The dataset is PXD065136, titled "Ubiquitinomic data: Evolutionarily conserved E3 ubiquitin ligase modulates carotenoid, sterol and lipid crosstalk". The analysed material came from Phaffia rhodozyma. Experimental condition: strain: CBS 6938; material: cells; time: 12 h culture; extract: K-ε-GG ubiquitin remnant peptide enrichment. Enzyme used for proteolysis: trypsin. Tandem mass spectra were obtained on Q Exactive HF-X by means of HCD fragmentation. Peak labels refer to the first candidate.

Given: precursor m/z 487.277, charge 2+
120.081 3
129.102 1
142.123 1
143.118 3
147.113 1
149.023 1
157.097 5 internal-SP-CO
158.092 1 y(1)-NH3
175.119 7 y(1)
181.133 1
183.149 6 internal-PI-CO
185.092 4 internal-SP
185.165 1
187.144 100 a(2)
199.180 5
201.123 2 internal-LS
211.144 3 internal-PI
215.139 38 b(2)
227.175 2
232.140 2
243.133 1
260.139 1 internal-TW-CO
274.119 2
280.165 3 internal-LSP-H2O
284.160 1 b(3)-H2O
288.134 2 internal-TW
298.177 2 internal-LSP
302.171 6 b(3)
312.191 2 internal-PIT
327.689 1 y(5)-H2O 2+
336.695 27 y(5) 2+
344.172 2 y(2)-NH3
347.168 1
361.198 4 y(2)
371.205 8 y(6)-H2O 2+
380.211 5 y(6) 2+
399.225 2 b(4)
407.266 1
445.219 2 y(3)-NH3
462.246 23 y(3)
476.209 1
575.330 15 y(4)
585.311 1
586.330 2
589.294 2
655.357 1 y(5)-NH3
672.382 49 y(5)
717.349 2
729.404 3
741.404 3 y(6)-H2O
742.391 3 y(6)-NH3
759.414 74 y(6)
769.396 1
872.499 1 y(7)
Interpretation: TLSPITWR (99%)
Mods: none | Elemental formula: C45H72N12O12 | Monoisotopic mass: 972.5393 Da | Intensity explained: 91% | Cleavages seen: 7 of 7 | From protein: stearoyl-CoA 9-desaturase (A0A0F7SQH3) | Protein's organism: Phaffia rhodozyma